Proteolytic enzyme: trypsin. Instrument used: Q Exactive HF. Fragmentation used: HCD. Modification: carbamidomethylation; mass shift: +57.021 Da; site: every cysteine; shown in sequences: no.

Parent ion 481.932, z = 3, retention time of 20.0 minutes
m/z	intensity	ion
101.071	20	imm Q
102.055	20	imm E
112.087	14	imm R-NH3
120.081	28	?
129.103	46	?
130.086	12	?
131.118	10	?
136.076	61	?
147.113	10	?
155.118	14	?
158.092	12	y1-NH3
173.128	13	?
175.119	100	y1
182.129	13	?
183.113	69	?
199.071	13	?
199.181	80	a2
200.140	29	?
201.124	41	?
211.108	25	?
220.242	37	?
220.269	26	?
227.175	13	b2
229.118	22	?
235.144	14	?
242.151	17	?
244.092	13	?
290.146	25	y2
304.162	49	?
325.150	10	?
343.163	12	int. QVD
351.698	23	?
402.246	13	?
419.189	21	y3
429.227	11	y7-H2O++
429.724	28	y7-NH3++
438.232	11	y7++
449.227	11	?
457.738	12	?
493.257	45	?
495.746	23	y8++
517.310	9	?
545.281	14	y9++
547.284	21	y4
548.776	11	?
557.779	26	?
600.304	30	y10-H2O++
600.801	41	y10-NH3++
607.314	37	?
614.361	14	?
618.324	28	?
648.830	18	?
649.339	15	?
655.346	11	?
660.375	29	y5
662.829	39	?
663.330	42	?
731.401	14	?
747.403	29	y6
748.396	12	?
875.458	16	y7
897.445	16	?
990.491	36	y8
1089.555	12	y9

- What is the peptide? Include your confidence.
  IIQVDQSLKEDR (0.99)

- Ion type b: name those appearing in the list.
  b2.